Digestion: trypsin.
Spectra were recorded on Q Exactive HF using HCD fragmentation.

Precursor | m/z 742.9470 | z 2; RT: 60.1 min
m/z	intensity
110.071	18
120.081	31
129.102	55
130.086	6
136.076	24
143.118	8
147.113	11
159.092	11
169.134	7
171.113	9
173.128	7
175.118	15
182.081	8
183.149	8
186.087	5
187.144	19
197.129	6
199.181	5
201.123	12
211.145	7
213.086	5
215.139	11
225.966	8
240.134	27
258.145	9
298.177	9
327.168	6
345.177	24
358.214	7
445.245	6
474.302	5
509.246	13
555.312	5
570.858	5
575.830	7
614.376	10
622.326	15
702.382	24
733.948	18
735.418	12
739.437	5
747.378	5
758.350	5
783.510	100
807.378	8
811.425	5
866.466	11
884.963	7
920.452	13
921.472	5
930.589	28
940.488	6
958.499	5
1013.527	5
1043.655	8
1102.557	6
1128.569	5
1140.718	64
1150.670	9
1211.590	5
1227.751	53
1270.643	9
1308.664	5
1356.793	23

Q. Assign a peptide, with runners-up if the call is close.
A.
1. KESPLFPVLVISR - secure, 99%

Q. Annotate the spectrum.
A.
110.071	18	none
120.081	31	Imm-F
129.102	55	none
130.086	6	none
136.076	24	none
143.118	8	none
147.113	11	none
159.092	11	none
169.134	7	internal PV-CO
171.113	9	none
173.128	7	internal IS-CO
175.118	15	y1+
182.081	8	none
183.149	8	internal PL-CO
186.087	5	none
187.144	19	none
197.129	6	internal PV
199.181	5	none
201.123	12	internal IS
211.145	7	internal PL
213.086	5	none
215.139	11	none
225.966	8	none
240.134	27	b2-H2O+
258.145	9	b2+
298.177	9	internal SPL
327.168	6	b3-H2O+
345.177	24	b3+
358.214	7	y3-NH3+
445.245	6	internal SPLF
474.302	5	y4+
509.246	13	none
555.312	5	b5+
570.858	5	y10++
575.830	7	none
614.376	10	y11++
622.326	15	none
702.382	24	b6+
733.948	18	p-H2O++
735.418	12	none
739.437	5	none
747.378	5	none
758.350	5	none
783.510	100	y7+
807.378	8	none
811.425	5	none
866.466	11	none
884.963	7	none
920.452	13	none
921.472	5	none
930.589	28	y8+
940.488	6	none
958.499	5	none
1013.527	5	none
1043.655	8	y9+
1102.557	6	none
1128.569	5	none
1140.718	64	y10+
1150.670	9	none
1211.590	5	none
1227.751	53	y11+
1270.643	9	none
1308.664	5	none
1356.793	23	y12+

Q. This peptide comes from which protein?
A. Equilibrative nucleoside transporter 2-like (F2P81_009553, A0A6A4T249), residues 375 to 387 (shared; other genes: 2).